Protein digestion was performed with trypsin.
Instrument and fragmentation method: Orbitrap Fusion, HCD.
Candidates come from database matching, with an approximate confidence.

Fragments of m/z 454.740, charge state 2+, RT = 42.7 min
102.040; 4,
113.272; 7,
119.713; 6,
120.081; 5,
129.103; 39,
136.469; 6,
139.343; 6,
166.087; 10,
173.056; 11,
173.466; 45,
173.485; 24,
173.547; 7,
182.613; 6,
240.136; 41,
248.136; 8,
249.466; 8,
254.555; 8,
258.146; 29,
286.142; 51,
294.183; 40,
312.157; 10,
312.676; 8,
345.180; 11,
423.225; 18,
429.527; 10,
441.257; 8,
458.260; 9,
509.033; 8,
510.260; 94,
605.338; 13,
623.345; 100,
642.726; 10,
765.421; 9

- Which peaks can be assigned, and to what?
  y1 = 166.087 | y2 = 294.183 | y3 = 423.225 | y4 = 510.260 | y5 = 623.345 | b2 = 173.056 | b3 = 286.142 | y5-H2O = 605.338 | a3 = 258.146 | internal SEK = 345.180 | internal LSEK = 458.260 | imm. F = 120.081

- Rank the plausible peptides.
  DGLLSEKF
Estimated confidence: very high, 99%